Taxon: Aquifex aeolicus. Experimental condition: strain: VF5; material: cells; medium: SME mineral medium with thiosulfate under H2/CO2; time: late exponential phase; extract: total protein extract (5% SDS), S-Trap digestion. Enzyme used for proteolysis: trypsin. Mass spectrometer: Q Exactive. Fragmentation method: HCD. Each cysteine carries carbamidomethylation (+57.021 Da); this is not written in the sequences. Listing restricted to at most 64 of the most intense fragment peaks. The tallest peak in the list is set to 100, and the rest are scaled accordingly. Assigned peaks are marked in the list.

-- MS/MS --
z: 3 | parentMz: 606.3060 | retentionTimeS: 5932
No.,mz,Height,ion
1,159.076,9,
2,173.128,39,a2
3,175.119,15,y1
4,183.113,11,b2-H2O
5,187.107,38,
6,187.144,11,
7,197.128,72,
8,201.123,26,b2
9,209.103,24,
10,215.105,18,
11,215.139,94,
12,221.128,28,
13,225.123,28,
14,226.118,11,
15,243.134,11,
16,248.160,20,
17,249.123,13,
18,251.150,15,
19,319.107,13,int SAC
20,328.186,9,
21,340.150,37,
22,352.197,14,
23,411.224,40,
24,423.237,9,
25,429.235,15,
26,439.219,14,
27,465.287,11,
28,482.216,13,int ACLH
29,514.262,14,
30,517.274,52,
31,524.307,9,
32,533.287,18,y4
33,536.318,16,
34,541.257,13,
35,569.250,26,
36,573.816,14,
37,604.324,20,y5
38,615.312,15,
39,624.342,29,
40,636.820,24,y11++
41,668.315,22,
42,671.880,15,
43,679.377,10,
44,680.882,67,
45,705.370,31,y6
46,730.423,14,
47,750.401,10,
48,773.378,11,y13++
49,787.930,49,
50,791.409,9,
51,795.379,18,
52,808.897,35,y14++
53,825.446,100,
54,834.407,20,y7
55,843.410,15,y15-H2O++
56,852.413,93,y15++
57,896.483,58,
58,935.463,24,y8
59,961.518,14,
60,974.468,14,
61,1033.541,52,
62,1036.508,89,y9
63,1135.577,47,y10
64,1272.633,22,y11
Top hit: ISACLHVTTETANLMR - 99%
Modified residues: only the fixed ones
Chemical formula: C75H129N23O25S2
Theoretical neutral mass: 1815.8971 Da
Precursor mass error: -0.5 ppm
Cleavages seen: 12 of 15
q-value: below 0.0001
Source protein: Adenosylhomocysteinase (ahcY, O67240)
Organism: Aquifex aeolicus
Stretches of unproven order: C4-L5, N13-M15
Likely also present: EIDVLTIHAPLTHETK (3+), giving b2 243.134, y2 248.160, y4 514.262, y5 615.312, y7 825.446, y8 896.483, y9 1033.541